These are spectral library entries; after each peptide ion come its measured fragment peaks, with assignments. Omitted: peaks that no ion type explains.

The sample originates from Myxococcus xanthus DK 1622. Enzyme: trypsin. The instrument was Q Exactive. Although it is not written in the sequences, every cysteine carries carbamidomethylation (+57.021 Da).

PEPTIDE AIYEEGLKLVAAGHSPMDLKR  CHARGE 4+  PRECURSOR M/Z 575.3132
BEGIN PEAKS
m_z = 175.1191 I = 592 label = y1
m_z = 185.1285 I = 437 label = b2
m_z = 282.1189 I = 102 label = internal GHS
m_z = 380.2128 I = 164 label = y6++
m_z = 416.2997 I = 243 label = y3
m_z = 422.1562 I = 105 label = internal YEE
m_z = 556.2932 I = 102 label = y10++
m_z = 583.2974 I = 59 label = y11-NH3++
m_z = 591.8093 I = 172 label = y11++
m_z = 641.3403 I = 165 label = y12++
m_z = 651.0189 I = 155 label = y18+++
m_z = 662.3618 I = 61 label = y5
m_z = 697.8815 I = 137 label = y13++
m_z = 705.3734 I = 379 label = y19+++
m_z = 759.4178 I = 999 label = y6
m_z = 846.4509 I = 654 label = y7
m_z = 846.9821 I = 101 label = y16++
m_z = 911.5045 I = 124 label = y17++
m_z = 1040.5237 I = 123 label = y9
END PEAKS
Assignment confidence: firm